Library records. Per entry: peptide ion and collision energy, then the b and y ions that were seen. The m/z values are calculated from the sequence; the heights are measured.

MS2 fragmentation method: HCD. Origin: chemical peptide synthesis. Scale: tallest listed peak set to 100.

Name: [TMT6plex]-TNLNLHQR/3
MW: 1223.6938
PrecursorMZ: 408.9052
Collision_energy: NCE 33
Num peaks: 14
175.119 41 y1
220.622 28 y3^2+
277.164 10 y4^2+
303.178 40 y2
331.218 14 b1
334.185 2 y5^2+
390.727 2 y6^2+
440.236 72 y3
445.261 100 b2
553.320 31 y4
558.345 46 b3
667.363 21 y5
672.388 47 b4
785.472 9 b5

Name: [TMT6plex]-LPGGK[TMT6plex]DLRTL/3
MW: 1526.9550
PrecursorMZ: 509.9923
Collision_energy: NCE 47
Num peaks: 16
132.102 8 y1
233.150 17 y2
343.254 100 b1
389.251 66 y3
440.307 2 b2
456.308 10 b5^2+
497.328 7 b3
502.335 94 y4
513.821 64 b6^2+
544.835 2 y8^2+
554.350 3 b4
570.363 6 b7^2+
593.361 22 y9^2+
617.362 4 y5
1088.662 2 y8
1185.715 4 y9

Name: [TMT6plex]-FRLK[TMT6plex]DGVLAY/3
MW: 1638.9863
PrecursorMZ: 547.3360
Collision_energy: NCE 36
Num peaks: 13
182.081 90 y1
253.118 38 y2
267.173 8 b2^2+
377.239 3 b1
502.344 5 b4^2+
533.340 5 b2
559.858 88 b5^2+
588.369 33 b6^2+
632.385 5 y9^2+
637.903 100 b7^2+
694.445 80 b8^2+
729.964 28 b9^2+
1274.798 5 b7

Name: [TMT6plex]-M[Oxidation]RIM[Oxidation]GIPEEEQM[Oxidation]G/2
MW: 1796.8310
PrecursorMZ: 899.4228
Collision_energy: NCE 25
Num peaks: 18
223.075 32 y2
351.133 22 y3
377.206 4 b1
482.270 5 b6^2+
530.796 5 b7^2+
595.317 24 b8^2+
609.218 8 y5
646.391 6 b3
659.838 21 b9^2+
724.360 30 b10^2+
788.389 83 b11^2+
793.426 11 b4
861.907 69 b12^2+
963.532 100 b6
1189.627 8 b8
1318.670 11 b9
1447.712 11 b10
1575.771 10 b11

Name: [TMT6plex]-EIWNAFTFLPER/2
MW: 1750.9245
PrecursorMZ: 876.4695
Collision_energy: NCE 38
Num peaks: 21
175.119 53 y1
304.162 2 y2
359.213 100 b1
401.214 32 y3
472.297 47 b2
514.298 9 y4
658.376 13 b3
661.367 6 y5
762.414 6 y6
772.419 19 b4
843.456 21 b5
909.483 7 y7
980.520 8 y8
990.525 10 b6
1091.572 9 b7
1094.563 12 y9
1238.641 5 b8
1280.642 16 y10
1351.725 5 b9
1393.726 12 y11
1577.820 2 b11

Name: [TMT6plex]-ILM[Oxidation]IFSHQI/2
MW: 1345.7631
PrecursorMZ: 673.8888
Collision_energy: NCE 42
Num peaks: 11
132.102 6 y1
260.160 14 y2
343.254 77 b1
397.219 22 y3
456.338 100 b2
484.251 5 y4
544.312 4 b7^2+
603.374 92 b3
716.458 54 b4
863.526 32 b5
950.558 26 b6

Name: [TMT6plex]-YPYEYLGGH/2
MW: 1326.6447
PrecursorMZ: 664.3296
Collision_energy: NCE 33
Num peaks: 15
156.077 100 y1
213.098 37 y2
270.120 57 y3
383.204 20 y4
393.234 42 b1
490.286 3 b2
546.267 9 y5
653.350 8 b3
675.310 3 y6
782.392 41 b4
935.426 10 y8
945.456 36 b5
1058.540 20 b6
1115.561 17 b7
1172.583 29 b8

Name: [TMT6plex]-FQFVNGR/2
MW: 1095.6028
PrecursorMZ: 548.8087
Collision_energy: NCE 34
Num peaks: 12
175.119 49 y1
232.140 17 y2
346.183 13 y3
377.239 50 b1
445.252 14 y4
505.297 81 b2
592.320 29 y5
652.366 100 b3
720.379 47 y6
751.434 51 b4
865.477 32 b5
922.498 22 b6

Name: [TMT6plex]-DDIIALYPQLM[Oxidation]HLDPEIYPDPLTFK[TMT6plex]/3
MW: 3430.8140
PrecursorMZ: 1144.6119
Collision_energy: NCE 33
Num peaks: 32
345.197 8 b1
376.276 19 y1
460.224 31 b2
523.344 14 y2
523.808 1 y7^2+
573.308 18 b3
605.339 2 y8^2+
624.392 15 y3
686.392 29 b4
757.429 33 b5
828.437 13 b12^2+
834.529 100 y5
870.513 56 b6
884.979 13 b13^2+
942.492 47 b14^2+
949.556 4 y6
957.514 5 y14^2+
1033.577 70 b7
1046.608 49 y7
1055.540 9 b16^2+
1112.082 6 b17^2+
1193.614 4 b18^2+
1200.130 2 y18^2+
1209.672 20 y8
1258.688 5 b9
1299.654 2 b20^2+
1322.756 5 y9
1371.772 5 b10
1518.807 2 b11
1548.851 20 y11
1663.878 4 y12
1776.962 2 y13

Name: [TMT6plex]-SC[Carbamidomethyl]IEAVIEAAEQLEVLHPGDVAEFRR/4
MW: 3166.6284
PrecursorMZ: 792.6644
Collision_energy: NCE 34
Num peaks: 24
175.119 22 y1
477.233 5 b2
478.288 3 y3
523.773 18 y9^2+
590.317 10 b3
592.302 11 y10^2+
648.844 14 y11^2+
698.378 11 y12^2+
719.360 37 b4
762.900 47 y13^2+
777.437 24 y6
790.397 100 b5
819.442 45 y14^2+
883.471 31 y15^2+
889.465 98 b6
947.992 38 y16^2+
983.511 40 y17^2+
1002.549 19 b7
1019.029 44 y18^2+
1046.538 16 y9
1083.551 43 y19^2+
1131.592 12 b8
1140.093 18 y20^2+
1202.629 4 b9